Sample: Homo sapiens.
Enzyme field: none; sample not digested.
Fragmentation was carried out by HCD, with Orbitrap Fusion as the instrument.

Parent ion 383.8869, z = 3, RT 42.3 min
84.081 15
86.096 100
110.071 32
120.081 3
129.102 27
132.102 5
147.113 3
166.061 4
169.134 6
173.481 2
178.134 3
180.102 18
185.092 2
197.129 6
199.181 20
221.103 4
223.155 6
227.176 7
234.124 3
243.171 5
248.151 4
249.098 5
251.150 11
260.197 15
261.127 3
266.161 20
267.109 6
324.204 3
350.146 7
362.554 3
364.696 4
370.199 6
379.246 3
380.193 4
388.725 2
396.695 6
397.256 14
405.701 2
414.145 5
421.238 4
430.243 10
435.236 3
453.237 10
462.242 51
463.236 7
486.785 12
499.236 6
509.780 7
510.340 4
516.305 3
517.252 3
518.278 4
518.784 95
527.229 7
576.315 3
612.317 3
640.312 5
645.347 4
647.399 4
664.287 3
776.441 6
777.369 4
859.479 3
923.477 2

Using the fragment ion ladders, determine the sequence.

In neutral form, the 3+ precursor at m/z 383.8869 has a mass of 1148.639 Da.

y series, read from the C-terminus, beginning at water plus a proton (19.018):
y1 132.102: +113.084 = L/I
y2 260.197: +128.095 = K
y3 397.256: +137.059 = H
y4 510.340: +113.084 = L/I
y5 647.399: +137.059 = H
y6 776.441: +129.042 = E
y7 923.477: +147.036 = M(+15.99)
Subtracting the last y ion from MH+: 226.17 = tentatively L/I + L/I

b ions read from the N-terminal end; the starting point is a proton (1.007):
b2 227.176: +226.169 = tentatively L/I + L/I
b? 640.312: +413.136 = a gap (residues unknown)

The steps fix (226.169 Da)M[Oxidation]EHLHKL, where a mass stands for residues that they leave open. L stands for leucine or isoleucine, which have the same mass.

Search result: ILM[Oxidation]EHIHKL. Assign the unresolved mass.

The gap of 226.169 is IL, calculated 226.168.
Its calculated mass is 1148.638 Da, and the precursor gives 1148.639.

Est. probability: 0.99
Peak assignments: 86.096 imm. L/I; 518.784 y8++; 462.242 y7++; 110.071 imm. H; 199.181 a2; 266.161 HK internal; 260.197 y2; 84.081 imm. K-NH3; 397.256 y3; 486.785 y8-CH4SO++; 251.150 HI internal; 453.237 y7-H2O++; 430.243 y7-CH4SO++; 527.229 LM[Oxidation]EH internal; 227.176 b2; 509.780 b8++; 267.109 EH internal; 223.155 HI-CO internal; 776.441 y6; 249.098 EH-H2O internal; 243.171 y2-NH3; 640.312 b5; 414.145 M[Oxidation]EH internal; 132.102 y1; 647.399 y5; 380.193 EHI internal; 510.340 y4; 379.246 y3-H2O; 362.554 parent-CH4SO+++; 612.317 a5; 516.305 HIHK internal; 261.127 LM[Oxidation] internal; 324.204 y5++; 859.479 y7-CH4SO; 576.315 b5-CH4SO; 517.252 EHIH internal; 388.725 y6++; 923.477 y7